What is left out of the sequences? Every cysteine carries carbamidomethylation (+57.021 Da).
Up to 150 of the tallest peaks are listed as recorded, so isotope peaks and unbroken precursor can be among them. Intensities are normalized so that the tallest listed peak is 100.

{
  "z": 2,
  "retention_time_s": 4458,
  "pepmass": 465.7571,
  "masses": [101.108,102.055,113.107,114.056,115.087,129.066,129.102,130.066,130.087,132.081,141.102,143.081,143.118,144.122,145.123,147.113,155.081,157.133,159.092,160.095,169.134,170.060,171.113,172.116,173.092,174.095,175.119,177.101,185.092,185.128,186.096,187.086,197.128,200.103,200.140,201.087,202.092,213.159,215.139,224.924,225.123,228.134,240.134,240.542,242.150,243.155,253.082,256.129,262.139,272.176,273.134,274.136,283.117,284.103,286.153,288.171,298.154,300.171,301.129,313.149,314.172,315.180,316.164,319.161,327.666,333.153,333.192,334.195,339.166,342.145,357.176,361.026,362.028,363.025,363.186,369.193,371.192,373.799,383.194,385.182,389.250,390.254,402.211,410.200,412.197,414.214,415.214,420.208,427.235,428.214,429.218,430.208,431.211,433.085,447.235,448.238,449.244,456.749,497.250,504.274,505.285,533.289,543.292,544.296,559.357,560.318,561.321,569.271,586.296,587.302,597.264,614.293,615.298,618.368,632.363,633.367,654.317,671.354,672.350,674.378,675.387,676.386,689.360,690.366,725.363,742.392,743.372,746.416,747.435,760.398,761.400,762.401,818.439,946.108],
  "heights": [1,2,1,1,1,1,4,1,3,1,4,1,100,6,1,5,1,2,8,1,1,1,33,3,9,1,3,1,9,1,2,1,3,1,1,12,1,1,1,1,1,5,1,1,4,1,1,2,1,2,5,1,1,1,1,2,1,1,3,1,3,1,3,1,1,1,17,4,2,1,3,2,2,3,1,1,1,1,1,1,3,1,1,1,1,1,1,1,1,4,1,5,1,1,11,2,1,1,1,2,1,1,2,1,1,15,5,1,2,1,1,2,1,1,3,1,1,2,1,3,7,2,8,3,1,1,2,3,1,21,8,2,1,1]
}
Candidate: GLAELNWK
Estimated probability: 99%
PTMs: none; Chemical formula: C43H67N11O12; Monoisotopic mass: 929.4971 Da; Precursor mass error: +2.8 ppm; Matched intensity: 75%; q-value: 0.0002; Neutral mass: 929.500 Da
What each peak is: 143.118 [a2], 171.113 [b2], 760.398 [y6], 333.192 [y2], 560.318 [y4], 201.087 [internal AE], 447.235 [y3], 173.092 [internal AE-CO], 159.092 [immonium W], 761.400 [y6+i], 689.360 [y5], 144.122 [a2+i], 147.113 [y1], 561.321 [y4+i], 228.134 [internal LN], 430.208 [y3-NH3], 273.134 [internal NW-CO], 334.195 [y2+i], 428.214 [internal AELN], 242.150 [b3], 129.102 [y1-H2O], 357.176 [internal ELN], 130.087 [y1-NH3], 301.129 [internal NW], 690.366 [y5+i], 314.172 [internal LAE], 316.164 [y2-NH3], 172.116 [b2+i], 671.354 [y5-H2O], 448.238 [y3+i], 339.166 [internal ELN-H2O], 762.401 [y6+2i], 543.292 [y4-NH3], 102.055 [immonium E], 743.372 [y6-NH3], 157.133 [internal LA-CO], 185.128 [internal LA], 431.211 [y3-NH3+i], 315.180 [y2-H2O], 742.392 [y6-H2O], 414.214 [internal LNW], 160.095 [immonium W+i], 456.749 [p-H2O^2], 544.296 [y4-NH3+i], 429.218 [internal AELN+i], 449.244 [y3+2i], 174.095 [internal AE-CO+i], 371.192 [b4], 415.214 [internal LNW+i], 274.136 [internal NW-CO+i], 243.155 [b3+i], 101.108 [immonium K], 200.140 [internal LN-CO], 202.092 [internal AE+i], 145.123 [a2+2i]

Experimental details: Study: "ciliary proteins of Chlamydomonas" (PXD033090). The sample was taken from Chlamydomonas reinhardtii. Conditions of this sample: strain: 21gr (CC-1690, mt+); genotype: wild type; material: cilia. The protein sample was treated with trypsin for digestion. The instrument was Q Exactive HF, and the fragmentation method was HCD.